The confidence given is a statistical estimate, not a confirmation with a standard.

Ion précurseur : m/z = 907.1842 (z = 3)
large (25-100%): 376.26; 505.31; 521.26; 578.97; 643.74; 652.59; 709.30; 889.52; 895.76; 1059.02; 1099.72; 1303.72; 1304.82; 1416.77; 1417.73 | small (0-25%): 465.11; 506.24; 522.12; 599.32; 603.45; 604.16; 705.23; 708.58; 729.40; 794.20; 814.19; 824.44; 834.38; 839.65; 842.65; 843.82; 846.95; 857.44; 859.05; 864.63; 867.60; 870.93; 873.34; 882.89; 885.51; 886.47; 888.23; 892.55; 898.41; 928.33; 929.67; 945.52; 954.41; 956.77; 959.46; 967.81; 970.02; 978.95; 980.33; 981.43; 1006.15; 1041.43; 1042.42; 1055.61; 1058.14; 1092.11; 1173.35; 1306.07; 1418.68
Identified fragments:
652.59  b10 2+ or y9 2+
1303.72  y9 or b10
1059.02  b17 2+
578.97  b9 2+
505.31  y2
1416.77  y10 or b11
709.30  y10 2+ or b11 2+
376.26  y1
857.44  b6
814.19  b13 2+
729.40  b5
Candidate sequences:
1. [TMT6plex]-GDTLLQALDFLPLLM[Oxidation]QTVEK[TMT6plex] - 99%
Modified residues: a TMT 6/10/11-plex tag on the N-terminus, oxidation on M15 and a TMT 6/10/11-plex tag on K20
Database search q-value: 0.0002
Source protein: Stalled ribosome sensor GCN1 (Gcn1, E9PVA8)
Protein positions: 456-475
Species: Mus musculus

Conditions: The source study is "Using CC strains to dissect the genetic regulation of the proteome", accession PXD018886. Organism: Mus musculus. Experimental condition: material: liver; strain: Collaborative Cross inbred strains (mixed); mixed: 10 Collaborative Cross mice of both sexes plus pooled reference channel. Cleavage enzyme: trypsin. Instrument: Orbitrap Fusion Lumos; fragmentation: CID. Fragment masses are of low resolution, good to about 0.5 m/z.